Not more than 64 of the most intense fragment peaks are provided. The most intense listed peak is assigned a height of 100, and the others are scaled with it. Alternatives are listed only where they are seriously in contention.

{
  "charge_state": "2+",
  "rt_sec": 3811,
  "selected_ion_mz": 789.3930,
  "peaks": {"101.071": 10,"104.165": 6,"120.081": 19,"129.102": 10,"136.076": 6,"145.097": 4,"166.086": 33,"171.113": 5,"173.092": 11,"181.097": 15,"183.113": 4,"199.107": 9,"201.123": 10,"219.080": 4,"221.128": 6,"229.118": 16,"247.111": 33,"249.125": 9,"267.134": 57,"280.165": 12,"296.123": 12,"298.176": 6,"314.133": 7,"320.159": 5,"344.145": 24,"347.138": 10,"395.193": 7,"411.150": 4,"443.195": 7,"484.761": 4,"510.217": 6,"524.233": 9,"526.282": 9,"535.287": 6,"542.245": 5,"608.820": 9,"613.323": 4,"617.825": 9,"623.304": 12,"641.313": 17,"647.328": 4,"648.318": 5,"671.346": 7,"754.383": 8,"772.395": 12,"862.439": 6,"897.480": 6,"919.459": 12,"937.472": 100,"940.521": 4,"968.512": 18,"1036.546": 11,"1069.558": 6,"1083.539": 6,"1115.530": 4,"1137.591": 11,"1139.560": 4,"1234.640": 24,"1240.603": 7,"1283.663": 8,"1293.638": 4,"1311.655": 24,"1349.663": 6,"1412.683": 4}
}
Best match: LDDPTVPRGSTTATF
Chance of being right: 99%
PTMs: none
Theoretical neutral mass: 1576.7733 Da
Precursor mass error: -1.2 ppm
Intensity explained: 70%
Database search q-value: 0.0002
Species: Homo sapiens
Residues the ladder does not order: L1-D2, P7-T11, T12-A13
Assignments:
y1+ 166.09
y2+ 267.13
y9+ 937.47
y10+ 1036.55
y11+ 1137.59
y12+ 1234.64
y12++ 617.83
y13+ 1349.66
b2+ 229.12
b3+ 344.15
b5+ 542.25
b6+ 641.31
b11+ 1139.56
b13+ 1311.66
y2-H2O+ 249.13
y3-H2O+ 320.16
y9-H2O+ 919.46
y12-H2O++ 608.82
b5-H2O+ 524.23
b6-H2O+ 623.30
b13-H2O+ 1293.64
b13-H2O++ 647.33
a2+ 201.12
a6+ 613.32
a13+ 1283.66
internal-TA-CO 145.10
internal-PT-CO 171.11
internal-TA 173.09
internal-PT-H2O 181.10
internal-PT 199.11
internal-PTV-H2O 280.17
internal-DPT-H2O 296.12
internal-PTV 298.18
internal-DPT 314.13
imm F 120.08

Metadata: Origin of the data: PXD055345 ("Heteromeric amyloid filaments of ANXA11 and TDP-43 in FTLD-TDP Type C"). In terms of species, the sample is from Homo sapiens. Sample details: material: prefrontal cortex, sarkosyl-insoluble filament extract; clinical group: FTLD-TDP type C; extract: sarkosyl-insoluble, chymotrypsin digest; fraction: 2. The digesting enzyme was chymotrypsin. Fragment spectra were generated by HCD and measured on Q Exactive Plus.